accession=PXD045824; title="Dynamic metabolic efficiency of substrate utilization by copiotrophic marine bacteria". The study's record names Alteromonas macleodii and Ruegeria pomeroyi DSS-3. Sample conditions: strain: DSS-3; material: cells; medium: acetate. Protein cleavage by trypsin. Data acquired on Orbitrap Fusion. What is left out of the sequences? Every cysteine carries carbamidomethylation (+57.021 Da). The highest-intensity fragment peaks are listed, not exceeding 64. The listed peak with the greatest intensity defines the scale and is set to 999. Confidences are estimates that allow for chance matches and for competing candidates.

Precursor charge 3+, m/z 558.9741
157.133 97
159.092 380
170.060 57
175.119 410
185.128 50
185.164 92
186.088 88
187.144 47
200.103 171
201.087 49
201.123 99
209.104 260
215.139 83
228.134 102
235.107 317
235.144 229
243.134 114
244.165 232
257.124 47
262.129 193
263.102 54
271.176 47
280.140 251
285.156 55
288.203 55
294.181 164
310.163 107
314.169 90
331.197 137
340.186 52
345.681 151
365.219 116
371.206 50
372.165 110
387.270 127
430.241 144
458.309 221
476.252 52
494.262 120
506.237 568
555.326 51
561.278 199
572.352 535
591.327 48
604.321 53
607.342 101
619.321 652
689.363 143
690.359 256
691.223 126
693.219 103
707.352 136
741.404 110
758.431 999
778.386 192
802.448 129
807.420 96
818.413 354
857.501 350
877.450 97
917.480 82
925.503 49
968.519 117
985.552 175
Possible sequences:
1. HAAPELAQVWNAVLR (99%)
Molecular formula: C76H119N23O20
Precursor error: +0.2 ppm
Intensity explained: 68%
Bond coverage: 12 of 14
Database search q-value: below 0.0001
Protein match: Glutamate-1-semialdehyde 2,1-aminomutase (hemL, Q5LT17)
Measured neutral mass: 1673.900 Da
Residues the ladder does not order: H1-A2, P4-E5
What each peak is:
157.133 97 int LA-CO
159.092 380 imm W
170.060 57 none
175.119 410 y1
185.128 50 int LA
185.164 92 none
186.088 88 int NA
187.144 47 none
200.103 171 int AQ
201.087 49 none
201.123 99 none
209.104 260 b2
215.139 83 int EL-CO
228.134 102 int QV
235.107 317 none
235.144 229 none
243.134 114 int EL
244.165 232 none
257.124 47 none
262.129 193 b3-H2O
263.102 54 none
271.176 47 y2-NH3
280.140 251 b3
285.156 55 int NAV
288.203 55 y2
294.181 164 none
310.163 107 b6++
314.169 90 int ELA
331.197 137 none
340.186 52 int PEL
345.681 151 b7++
365.219 116 none
371.206 50 y6-NH3++
372.165 110 int WNA
387.270 127 y3
430.241 144 none
458.309 221 y4
476.252 52 none
494.262 120 none
506.237 568 b5
555.326 51 y5-NH3
561.278 199 none
572.352 535 y5
591.327 48 a6
604.321 53 none
607.342 101 none
619.321 652 b6
689.363 143 none
690.359 256 b7
691.223 126 none
693.219 103 none
707.352 136 none
741.404 110 y6-NH3
758.431 999 y6
778.386 192 none
802.448 129 none
807.420 96 none
818.413 354 b8
857.501 350 y7
877.450 97 none
917.480 82 b9
925.503 49 none
968.519 117 none
985.552 175 y8